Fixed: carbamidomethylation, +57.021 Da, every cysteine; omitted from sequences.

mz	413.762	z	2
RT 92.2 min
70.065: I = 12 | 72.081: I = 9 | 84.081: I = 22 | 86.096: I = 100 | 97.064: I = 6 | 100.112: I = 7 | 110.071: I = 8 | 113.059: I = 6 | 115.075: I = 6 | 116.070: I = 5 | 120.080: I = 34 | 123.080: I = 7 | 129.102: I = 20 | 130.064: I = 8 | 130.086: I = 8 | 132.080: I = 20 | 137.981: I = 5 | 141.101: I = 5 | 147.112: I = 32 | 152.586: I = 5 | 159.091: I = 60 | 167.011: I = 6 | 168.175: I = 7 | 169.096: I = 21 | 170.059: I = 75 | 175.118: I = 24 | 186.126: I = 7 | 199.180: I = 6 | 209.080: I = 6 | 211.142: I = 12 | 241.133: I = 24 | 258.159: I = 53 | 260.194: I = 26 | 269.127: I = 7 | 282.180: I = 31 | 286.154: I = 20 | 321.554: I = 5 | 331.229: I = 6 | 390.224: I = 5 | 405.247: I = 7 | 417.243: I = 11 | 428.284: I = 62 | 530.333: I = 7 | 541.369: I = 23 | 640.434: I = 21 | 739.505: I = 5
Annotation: y1 (147.112); y2 (260.194); y3 (331.229); y4 (428.284); y5 (541.369); y6 (640.434); b2 (286.154); y1-H2O (129.102); y1-NH3 (130.086); a2 (258.159); prec-NH3++ (405.247); internal-PA-CO (141.101); internal-PA (169.096); internal-LP (211.142); internal-LPA (282.180); Imm-P (70.065); Imm-V (72.081); Imm-K-NH3 (84.081); Imm-L/I (86.096); Imm-W (159.091)
Candidate sequences:
- WVLPALK | confident
Monoisotopic mass: 825.5113 Da | Share of listed intensity explained: 64% | Bond coverage: 6 of 6 | Organism: Mytilus edulis | Order taken from the database: none

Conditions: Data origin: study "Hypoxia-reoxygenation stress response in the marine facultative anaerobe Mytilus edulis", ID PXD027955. Source species: Mytilus edulis. Conditions of this sample: material: digestive gland mitochondria; extract: phosphoprotein enrichment; treatment: normoxic control. The digesting enzyme was trypsin. The instrument in this experiment was Q Exactive.